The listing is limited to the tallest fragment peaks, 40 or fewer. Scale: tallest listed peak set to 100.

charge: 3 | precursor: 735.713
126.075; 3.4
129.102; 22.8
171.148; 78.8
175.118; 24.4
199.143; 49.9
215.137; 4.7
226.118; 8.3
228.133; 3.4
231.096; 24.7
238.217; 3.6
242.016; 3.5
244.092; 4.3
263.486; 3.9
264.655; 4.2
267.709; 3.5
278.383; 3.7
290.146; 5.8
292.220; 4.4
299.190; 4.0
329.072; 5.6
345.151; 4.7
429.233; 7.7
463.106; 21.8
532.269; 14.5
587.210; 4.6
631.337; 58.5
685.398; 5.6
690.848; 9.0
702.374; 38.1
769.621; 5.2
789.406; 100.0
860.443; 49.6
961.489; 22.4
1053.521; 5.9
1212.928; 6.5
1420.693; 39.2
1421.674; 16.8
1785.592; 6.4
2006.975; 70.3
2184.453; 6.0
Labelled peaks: 175.118 = y1 | 290.146 = y2 | 532.269 = y4 | 631.337 = y5 | 702.374 = y6 | 789.406 = y7 | 860.443 = y8 | 961.489 = y9 | 1420.693 = y14 | 2006.975 = y19 | 1053.521 = y20^2 | 199.143 = b2 | 429.233 = b4 | 171.148 = a2 | 231.096 = int TE
Proposed sequence: VVTELDKPSSSTTASAVELDR (0.99)
Share of listed intensity explained: 78%; Bond coverage: 12 of 20; Observed mass: 2204.117 Da; Residues the ladder does not order: T3-E4, L5-K7, P8-T12, E18-L19

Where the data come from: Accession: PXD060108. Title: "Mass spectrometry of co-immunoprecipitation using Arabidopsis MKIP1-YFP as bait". Species: Arabidopsis thaliana. The sample: strain: Col-0; extract: anti-YFP co-immunoprecipitate. Protein cleavage by trypsin. Spectra from Q Exactive. The software merged each recognised isotope cluster into one peak at charge 1.